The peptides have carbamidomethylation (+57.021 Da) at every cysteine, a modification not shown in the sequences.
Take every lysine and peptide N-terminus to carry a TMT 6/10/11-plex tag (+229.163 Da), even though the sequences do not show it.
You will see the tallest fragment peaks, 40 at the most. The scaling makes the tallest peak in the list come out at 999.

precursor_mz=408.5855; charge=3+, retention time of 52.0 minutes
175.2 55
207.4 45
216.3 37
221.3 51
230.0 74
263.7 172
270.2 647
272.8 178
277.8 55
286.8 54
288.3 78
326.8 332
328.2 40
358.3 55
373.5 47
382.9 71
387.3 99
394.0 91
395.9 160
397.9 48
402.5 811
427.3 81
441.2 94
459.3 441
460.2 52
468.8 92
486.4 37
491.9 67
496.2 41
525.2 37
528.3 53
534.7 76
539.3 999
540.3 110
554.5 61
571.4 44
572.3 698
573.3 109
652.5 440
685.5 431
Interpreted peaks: 539.3 is y4, 572.3 is b3, 270.2 is y4(2+) or y2-18, 459.3 is b2, 652.5 is y5, 685.5 is b4, 326.8 is y5(2+), 540.3 is y4 iso1, 573.3 is b3 iso1, 441.2 is b2-18, 468.8 is b6(2+), 288.3 is y2, 554.5 is b3-18, 358.3 is b1, 175.2 is y1, 460.2 is b2 iso1
Rank 1: QTIIHNLR (confidence 0.99)
Modified residues: only the fixed ones | Formula: C51[13C]4H95N16[15N]O14 | Calculated mass: 1222.7349 Da | Precursor mass error: -0.2 ppm | Share of listed intensity explained: 66% | Bond coverage: 6 of 7 | Protein: U3 small nucleolar RNA-associated protein 11 (PAPYR_10212, A0ABQ8UAC1) | Residues whose order the peaks leave open: H5-N6

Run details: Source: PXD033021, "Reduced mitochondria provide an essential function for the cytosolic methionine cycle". The sample was taken from Paratrimastix pyriformis. Conditions of this sample: material: cells; tmt channels: differential centrifugation subcellular fractions (LOPIT). Enzyme used for proteolysis: trypsin. The instrument in this experiment was Orbitrap Fusion; ions were fragmented by CID. Fragment tolerance: 0.5 m/z.